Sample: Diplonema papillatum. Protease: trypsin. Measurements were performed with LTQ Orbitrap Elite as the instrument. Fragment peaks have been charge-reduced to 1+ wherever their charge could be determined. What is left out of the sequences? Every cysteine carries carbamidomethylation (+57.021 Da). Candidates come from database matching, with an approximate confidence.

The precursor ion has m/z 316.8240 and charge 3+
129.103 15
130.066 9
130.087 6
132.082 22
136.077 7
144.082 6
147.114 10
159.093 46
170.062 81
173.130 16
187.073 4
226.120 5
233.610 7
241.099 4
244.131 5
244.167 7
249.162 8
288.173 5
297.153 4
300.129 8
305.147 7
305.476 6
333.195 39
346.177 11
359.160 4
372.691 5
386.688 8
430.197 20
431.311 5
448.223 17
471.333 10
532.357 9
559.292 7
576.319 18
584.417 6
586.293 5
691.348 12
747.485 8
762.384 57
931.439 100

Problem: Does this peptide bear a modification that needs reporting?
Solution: No, none.

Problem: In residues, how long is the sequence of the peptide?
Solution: 7 residues long.

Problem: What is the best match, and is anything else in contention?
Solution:
1. WADKDWK (99%)

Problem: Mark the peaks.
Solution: 129.103 -> y1-H2O | 130.087 -> y1-NH3 | 147.114 -> y1 | 159.093 -> imm. W | 300.129 -> b5-NH3^2 | 333.195 -> y2 | 346.177 -> y5^2 | 359.160 -> int DKD | 372.691 -> y6-H2O^2 | 430.197 -> int ADKD | 448.223 -> y3 | 559.292 -> y4-NH3 | 576.319 -> y4 | 691.348 -> y5 | 762.384 -> y6

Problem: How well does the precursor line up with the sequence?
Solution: Referenced to the computed m/z of 316.8240, the error is +0.1 ppm.

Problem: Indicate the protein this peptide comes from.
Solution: Ribosomal protein S23a (rps23a, E2CWI8), residues 5 to 11.